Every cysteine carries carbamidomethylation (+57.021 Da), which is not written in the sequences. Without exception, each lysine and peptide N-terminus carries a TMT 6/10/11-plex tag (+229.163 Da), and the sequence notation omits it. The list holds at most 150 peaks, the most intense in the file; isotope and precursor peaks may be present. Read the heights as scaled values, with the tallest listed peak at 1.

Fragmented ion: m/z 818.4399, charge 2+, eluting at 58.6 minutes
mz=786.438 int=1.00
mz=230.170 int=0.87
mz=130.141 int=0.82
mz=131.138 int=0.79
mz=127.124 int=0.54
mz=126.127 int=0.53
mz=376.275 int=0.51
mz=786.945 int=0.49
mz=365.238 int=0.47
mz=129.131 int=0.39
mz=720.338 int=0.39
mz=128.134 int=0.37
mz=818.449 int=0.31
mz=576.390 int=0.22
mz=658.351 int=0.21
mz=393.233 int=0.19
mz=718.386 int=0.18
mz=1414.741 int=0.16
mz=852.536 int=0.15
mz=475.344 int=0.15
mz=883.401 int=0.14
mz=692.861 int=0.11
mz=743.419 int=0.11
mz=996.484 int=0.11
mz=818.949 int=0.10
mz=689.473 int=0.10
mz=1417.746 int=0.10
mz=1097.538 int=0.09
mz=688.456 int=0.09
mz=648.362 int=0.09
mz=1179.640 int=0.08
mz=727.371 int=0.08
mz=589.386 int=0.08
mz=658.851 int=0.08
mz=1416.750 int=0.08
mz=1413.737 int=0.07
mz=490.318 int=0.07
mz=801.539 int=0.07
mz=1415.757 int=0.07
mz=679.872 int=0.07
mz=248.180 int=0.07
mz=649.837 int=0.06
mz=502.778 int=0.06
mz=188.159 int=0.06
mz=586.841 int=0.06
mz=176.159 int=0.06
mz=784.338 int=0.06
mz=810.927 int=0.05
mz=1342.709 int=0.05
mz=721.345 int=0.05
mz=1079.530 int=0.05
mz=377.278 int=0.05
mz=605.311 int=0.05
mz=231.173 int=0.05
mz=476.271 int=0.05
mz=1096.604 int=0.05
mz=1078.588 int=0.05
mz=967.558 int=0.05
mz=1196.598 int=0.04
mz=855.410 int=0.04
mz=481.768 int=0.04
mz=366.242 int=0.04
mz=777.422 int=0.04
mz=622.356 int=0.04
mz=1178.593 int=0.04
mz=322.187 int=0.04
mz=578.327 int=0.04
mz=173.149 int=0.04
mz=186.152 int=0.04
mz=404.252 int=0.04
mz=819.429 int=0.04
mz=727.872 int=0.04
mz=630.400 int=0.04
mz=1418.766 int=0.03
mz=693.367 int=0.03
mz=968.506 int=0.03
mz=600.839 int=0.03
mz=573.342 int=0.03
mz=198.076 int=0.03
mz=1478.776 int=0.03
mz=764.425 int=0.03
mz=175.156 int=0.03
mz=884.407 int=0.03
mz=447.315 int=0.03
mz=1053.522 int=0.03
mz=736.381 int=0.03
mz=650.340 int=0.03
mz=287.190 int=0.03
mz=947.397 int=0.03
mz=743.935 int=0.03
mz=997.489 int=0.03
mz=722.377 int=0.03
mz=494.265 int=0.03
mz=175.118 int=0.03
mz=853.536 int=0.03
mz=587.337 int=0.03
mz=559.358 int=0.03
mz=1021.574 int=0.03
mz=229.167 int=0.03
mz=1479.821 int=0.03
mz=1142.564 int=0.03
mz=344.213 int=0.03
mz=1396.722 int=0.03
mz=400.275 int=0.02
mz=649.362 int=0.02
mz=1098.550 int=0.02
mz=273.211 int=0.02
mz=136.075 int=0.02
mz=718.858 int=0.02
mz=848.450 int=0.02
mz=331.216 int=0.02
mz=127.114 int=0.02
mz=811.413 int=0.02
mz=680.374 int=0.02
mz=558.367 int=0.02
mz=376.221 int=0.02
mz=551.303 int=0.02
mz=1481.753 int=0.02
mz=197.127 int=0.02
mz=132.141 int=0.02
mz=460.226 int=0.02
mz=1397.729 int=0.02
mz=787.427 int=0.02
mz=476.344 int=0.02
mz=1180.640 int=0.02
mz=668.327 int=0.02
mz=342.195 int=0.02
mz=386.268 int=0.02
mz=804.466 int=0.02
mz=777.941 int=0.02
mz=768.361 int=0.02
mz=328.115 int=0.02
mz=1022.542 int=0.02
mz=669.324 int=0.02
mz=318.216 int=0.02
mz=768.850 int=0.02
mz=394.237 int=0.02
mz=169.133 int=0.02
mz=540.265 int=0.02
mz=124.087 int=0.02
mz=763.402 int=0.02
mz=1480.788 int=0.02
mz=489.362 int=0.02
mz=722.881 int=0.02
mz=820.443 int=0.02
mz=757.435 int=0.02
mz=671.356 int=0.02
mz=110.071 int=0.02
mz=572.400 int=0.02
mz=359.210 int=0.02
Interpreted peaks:
tag reporter: 126.127
tag reporter: 127.124
tag reporter: 128.134
tag reporter: 129.131
tag reporter: 130.141
tag reporter: 131.138
tag reporter isotope: 132.141
Y immonium: 136.075
tag ion: 230.170
tag ion isotope: 231.173
a1: 365.238
a1 isotope: 366.242
y1: 376.275
y1 isotope: 377.278
b1: 393.233
b1 isotope: 394.237
y2: 475.344
b2-64: 476.271
y2 isotope: 476.344
b2: 540.265
y3-17: 559.358
y3: 576.390
b3-64: 605.311
y4: 689.473
b4-64: 720.338
b4-64 isotope: 721.345
b4: 784.338
precursor-64^2+: 786.438
precursor-64^2+ isotope: 786.945
y5: 852.536
y5 isotope: 853.536
b5-64: 883.401
b5-64 isotope: 884.407
b5: 947.397
y6: 967.558
b6-64: 996.484
b6-64 isotope: 997.489
y7-18: 1078.588
y7: 1096.604
b7-64: 1097.538
b7-64 isotope: 1098.550
y8-64: 1179.640
y8-64 isotope: 1180.640
b8-64: 1196.598
First choice: YM(ox)EDYLTVK (secure, 99%)
PTMs: oxidation on M2; Calculated mass: 1634.8631 Da; Matched intensity: 66%; Bond coverage: 8 of 8; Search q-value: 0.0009; Precursor neutral mass: 1634.865 Da; Specificity: one end was not made by the enzyme; Stretches of unproven order: none

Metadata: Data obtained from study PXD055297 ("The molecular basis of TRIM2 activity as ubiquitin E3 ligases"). Species listed for the study: Homo sapiens and Mus musculus. Digestion was done with trypsin. The experiment used HCD for fragmentation.